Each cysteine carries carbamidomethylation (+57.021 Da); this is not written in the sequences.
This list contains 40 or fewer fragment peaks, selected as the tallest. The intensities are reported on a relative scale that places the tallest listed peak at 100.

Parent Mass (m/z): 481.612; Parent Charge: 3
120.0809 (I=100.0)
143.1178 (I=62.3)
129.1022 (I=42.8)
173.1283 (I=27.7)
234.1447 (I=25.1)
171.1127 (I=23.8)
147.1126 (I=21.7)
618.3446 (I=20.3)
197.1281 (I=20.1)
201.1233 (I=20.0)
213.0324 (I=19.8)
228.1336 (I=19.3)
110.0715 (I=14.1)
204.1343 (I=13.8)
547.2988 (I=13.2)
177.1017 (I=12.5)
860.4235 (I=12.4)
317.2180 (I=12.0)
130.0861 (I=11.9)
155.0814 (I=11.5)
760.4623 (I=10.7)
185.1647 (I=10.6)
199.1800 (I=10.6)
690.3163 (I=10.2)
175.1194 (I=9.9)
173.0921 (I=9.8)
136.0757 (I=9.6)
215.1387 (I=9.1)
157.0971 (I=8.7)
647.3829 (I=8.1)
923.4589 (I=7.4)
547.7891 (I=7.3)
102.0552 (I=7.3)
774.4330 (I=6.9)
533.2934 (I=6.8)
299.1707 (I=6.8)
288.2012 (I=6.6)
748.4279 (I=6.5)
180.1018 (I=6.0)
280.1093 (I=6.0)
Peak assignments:
147.1126 y1 +K
204.1343 y2 +G
317.2180 y3 +I
618.3446 y6 +ATE
774.4330 y8 +GV
171.1127 b2 +AV
228.1336 b3 +G
129.1022 y1-H2O
130.0861 y1-NH3
143.1178 a2
102.0552 immonium E
Peptide candidates:
- AVGVAVATGVATEIGK - near certain
Modifications: none; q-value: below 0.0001; From protein: Calcium-transporting ATPase (atp2a1l, A0A2R8RK22); Position in protein: 219-234; Precursor neutral mass: 1441.814 Da; Stretches of unproven order: A1-V2, V4-T8, G9-V10, A11-E13

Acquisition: The biological material was derived from Danio rerio. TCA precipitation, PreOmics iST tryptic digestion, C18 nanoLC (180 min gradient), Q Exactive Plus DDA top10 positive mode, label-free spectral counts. Sample details: material: whole brain homogenate. Enzyme used for proteolysis: trypsin.